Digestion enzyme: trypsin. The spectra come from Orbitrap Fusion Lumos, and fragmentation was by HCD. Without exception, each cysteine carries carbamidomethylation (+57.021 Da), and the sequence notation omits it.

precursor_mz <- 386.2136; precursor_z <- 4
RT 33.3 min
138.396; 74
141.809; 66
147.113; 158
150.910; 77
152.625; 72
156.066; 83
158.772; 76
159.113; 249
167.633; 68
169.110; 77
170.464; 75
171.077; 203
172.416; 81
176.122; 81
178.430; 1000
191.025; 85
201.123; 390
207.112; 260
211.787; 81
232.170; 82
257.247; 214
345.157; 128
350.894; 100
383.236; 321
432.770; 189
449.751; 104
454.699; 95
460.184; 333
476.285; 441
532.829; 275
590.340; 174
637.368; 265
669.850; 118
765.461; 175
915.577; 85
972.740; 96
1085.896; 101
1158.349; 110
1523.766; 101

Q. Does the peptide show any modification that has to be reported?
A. No modification to report.

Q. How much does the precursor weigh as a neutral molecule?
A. The calculation (m/z − 1.00728) × 4 returns 1540.825 Da.

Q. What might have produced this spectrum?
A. QSFDLSVKAQYKK
Reliability: 0.99

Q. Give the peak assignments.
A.
* 147.113 = y1
* 345.157 = b3-H2O
* 383.236 = y6^2+
* 432.770 = y7^2+
* 460.184 = b4-H2O
* 476.285 = y8^2+
* 532.829 = y9^2+
* 590.340 = y10^2+
* 637.368 = y5
* 765.461 = y6

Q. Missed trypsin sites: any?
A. The peptide has 2, after K8 and K12.